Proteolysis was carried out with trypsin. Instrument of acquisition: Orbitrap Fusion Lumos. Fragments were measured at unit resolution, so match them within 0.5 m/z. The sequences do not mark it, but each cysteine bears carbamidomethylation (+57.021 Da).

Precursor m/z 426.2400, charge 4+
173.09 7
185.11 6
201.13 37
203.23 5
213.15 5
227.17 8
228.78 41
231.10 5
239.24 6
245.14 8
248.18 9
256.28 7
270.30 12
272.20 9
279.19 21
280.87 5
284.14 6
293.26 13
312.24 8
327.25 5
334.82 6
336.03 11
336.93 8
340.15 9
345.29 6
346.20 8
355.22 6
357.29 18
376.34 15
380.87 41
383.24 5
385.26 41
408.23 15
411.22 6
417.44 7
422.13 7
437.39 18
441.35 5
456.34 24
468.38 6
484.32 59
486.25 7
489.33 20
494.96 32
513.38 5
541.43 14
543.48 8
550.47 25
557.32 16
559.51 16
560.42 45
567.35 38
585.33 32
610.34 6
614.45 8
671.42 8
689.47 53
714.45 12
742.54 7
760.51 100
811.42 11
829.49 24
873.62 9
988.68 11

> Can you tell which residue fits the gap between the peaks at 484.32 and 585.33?
Peak-to-peak difference 101.01; matches threonine (T), residue mass 101.05.

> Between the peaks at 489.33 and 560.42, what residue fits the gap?
The two peaks differ by 71.09; this matches alanine (A), residue mass 71.04.

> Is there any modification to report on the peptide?
No, nothing to report.

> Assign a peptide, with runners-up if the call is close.
1. VREVTEDIAEALKTK (secure, 99%)

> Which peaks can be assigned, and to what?
b2-NH3 239.24; y4++ 245.14; y2 248.18; b2 256.28; y5++ 280.87; b5++ 293.26; y6++ 345.29; a3 357.29; y3 376.34; y7++ 380.87; b3 385.26; y8++ 437.39; a4 456.34; b4 484.32; y4 489.33; y9++ 494.96; y5-NH3 543.48; y10-H2O++ 550.47; y10++ 559.51; y5 560.42; b5-H2O 567.35; b5 585.33; y6-H2O 671.42; y6 689.47; b6 714.45; y7 760.51; b7-H2O 811.42; b7 829.49; y8 873.62; y9 988.68

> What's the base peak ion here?
The m/z 760.51 peak is y7, meaning the last 7 residues (AEALKTK), charge 1+.

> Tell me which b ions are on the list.
b2, b3, b4, b5, b6 and b7.